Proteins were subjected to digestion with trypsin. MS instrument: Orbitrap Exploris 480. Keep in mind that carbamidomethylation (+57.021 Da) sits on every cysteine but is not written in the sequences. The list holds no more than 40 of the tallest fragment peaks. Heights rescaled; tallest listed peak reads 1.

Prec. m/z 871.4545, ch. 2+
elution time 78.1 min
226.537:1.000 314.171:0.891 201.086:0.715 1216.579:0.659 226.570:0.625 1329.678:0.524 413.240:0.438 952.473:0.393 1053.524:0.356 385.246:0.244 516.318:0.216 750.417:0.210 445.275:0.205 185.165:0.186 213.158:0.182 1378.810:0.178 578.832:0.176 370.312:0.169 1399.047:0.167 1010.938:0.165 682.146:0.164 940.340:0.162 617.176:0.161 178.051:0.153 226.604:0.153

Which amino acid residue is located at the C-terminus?
K = lysine.

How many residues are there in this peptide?
17 residues.

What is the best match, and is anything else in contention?
AELVIYTSDSFAGGIAK, 99%

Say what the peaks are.
b3 (314.171) | b2 (201.086) | y12 (1216.579) | y13 (1329.678) | b4 (413.240) | y10 (952.473) | y11 (1053.524) | a4 (385.246) | y6 (516.318) | y8 (750.417) | y5 (445.275) | internal-LV-28 (185.165) | internal-LV (213.158)

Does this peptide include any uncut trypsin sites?
There are none.